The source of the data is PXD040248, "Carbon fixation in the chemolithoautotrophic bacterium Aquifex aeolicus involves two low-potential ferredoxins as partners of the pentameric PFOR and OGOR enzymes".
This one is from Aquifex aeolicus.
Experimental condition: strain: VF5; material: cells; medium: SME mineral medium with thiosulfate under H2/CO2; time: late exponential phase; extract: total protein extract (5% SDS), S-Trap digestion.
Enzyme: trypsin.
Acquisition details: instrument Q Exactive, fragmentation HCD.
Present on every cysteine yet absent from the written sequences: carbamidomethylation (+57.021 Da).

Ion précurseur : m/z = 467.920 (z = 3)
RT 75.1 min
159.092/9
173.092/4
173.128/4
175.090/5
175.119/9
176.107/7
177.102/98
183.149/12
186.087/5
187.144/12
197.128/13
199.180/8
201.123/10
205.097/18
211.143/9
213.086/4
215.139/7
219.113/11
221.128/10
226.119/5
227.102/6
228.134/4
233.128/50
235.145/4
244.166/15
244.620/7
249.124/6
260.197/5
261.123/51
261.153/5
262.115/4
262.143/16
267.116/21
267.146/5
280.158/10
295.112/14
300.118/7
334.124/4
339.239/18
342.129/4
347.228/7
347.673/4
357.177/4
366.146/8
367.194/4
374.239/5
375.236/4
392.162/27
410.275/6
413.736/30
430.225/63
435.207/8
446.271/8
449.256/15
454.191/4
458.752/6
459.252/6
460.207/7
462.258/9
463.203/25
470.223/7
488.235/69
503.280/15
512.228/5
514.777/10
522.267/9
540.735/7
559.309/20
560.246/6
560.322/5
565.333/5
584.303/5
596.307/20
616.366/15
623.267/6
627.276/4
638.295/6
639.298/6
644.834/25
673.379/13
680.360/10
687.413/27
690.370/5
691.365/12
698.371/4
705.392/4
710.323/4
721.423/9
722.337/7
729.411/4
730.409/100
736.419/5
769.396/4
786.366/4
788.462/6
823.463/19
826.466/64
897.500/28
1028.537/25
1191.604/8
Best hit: IPYMAPLKPEDK (99%)
Modifications: none | Monoisotopic mass: 1400.7374 Da | Explained intensity: 37% | Cleavages seen: 8 of 11 | Source protein: Valine--tRNA ligase (valS, O67411) | Position in protein: 873-884 | Protein's organism: Aquifex aeolicus | Order not shown by the fragments: L7-K8, P9-E10, D11-K12
Fragment matches:
- 183.15: a2
- 211.14: b2
- 244.62: y4++
- 262.14: y2
- 339.24: internal-PLK
- 342.13: internal-PED
- 366.15: internal-YMA
- 392.16: internal-PYM
- 410.28: internal-APLK
- 413.74: y7++
- 430.23: y11+++
- 449.26: y8++
- 463.20: internal-PYMA
- 470.22: y4-H2O
- 488.24: y4
- 514.78: y9++
- 565.33: internal-PLKPE
- 596.31: y10++
- 644.83: y11++
- 680.36: internal-PLKPED
- 729.41: y6
- 826.47: y7
- 897.50: y8
- 1028.54: y9
- 1191.60: y10